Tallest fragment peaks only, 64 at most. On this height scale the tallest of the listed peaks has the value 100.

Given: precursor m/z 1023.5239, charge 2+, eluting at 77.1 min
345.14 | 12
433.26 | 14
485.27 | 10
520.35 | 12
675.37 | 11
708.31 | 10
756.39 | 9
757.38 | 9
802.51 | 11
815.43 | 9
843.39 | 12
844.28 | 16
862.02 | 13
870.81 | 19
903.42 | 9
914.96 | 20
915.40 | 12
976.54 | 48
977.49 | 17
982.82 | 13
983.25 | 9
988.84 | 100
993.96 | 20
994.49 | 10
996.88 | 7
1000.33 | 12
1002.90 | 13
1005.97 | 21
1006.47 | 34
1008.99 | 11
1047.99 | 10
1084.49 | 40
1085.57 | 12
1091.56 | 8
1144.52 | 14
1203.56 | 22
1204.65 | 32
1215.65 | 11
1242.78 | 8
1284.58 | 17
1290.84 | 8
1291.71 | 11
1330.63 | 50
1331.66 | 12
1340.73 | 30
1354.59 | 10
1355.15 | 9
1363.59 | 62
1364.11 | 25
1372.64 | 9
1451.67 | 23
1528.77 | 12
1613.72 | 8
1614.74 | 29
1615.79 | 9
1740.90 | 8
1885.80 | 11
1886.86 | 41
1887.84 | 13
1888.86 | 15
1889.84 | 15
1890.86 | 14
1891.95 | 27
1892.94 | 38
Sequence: [TMTpro]-QYC[Carbamidomethyl]SPGFNLGVGSLSR
Assignment confidence: 90%
Monoisotopic mass: 2045.0325 Da; Share of listed intensity explained: 10%; Bonds covered: 5 of 15; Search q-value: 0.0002; Protein: Protein containing aminopeptidase domain (KY5_0152c, A0A291Q0F9)
What each peak is: y7 675.37 | y12 1203.56 | y13 1290.84 | y15 1613.72 | b1 433.26 | b3 756.39 | b4 843.39 | b7 1144.52 | b9-NH3 1354.59 | a4 815.43

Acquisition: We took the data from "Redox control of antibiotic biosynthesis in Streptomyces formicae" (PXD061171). In terms of species, the sample is from Streptomyces formicae. Experimental condition: material: whole-cell biomass; medium: SFM agar; time: 5 days growth. Proteolytic enzyme: trypsin. MS instrument: Orbitrap Eclipse | fragmentation: CID. Fragment m/z values are accurate only to about 0.5.